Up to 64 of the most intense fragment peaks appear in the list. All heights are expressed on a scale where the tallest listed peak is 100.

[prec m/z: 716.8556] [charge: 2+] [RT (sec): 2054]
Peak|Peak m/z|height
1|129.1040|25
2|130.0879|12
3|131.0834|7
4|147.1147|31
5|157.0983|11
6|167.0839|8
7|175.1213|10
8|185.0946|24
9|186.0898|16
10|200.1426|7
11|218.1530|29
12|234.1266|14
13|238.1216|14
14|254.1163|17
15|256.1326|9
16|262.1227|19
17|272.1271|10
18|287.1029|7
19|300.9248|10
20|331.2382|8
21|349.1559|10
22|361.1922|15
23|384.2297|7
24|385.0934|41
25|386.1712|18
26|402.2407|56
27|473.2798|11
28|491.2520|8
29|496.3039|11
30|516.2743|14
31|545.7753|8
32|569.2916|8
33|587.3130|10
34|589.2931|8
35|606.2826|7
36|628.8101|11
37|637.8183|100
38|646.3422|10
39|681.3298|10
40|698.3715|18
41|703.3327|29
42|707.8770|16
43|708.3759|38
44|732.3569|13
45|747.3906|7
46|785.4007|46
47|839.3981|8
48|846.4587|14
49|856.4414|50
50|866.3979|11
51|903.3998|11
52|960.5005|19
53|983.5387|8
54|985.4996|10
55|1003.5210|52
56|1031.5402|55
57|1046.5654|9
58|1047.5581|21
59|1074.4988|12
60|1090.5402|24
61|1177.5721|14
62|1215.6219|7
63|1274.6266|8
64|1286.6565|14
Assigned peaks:
175.1213,y1 +R
496.3039,y4 +AHL
698.3715,y6 +SD
785.4007,y7 +S
856.4414,y8 +A
1003.5210,y9 +F
1090.5402,y10 +S
545.7753,y10²⁺
1177.5721,y11 +S
589.2931,y11²⁺
1274.6266,y12 +P
637.8183,y12²⁺
681.3298,y13²⁺ +S
256.1326,b3 +ASP
985.4996,y9-H2O
628.8101,y12-H2O²⁺
238.1216,b3-H2O
131.0834,a2
254.1163,int. SPS-H2O
272.1271,int. SPS
Candidates, best first:
- ASPSSFASSDAHLR, 99%
Modifications: none
Chemical formula: C60H93N19O22
Theoretical neutral mass: 1431.6743 Da
Error: +15.6 ppm
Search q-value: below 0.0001
Protein match: Amino acid permease (KII88_07015, A0AB35G0R5)
Location: 14-27
Organism: Leuconostoc gelidum
Order not fixed by the main ion series: S9-D10, A11-L13

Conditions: The sample: material: bacterial cells; medium: meat simulation medium; time: exponential growth phase. The digesting enzyme was trypsin. Instrument used: Q Exactive HF-X. Fragmentation used: HCD.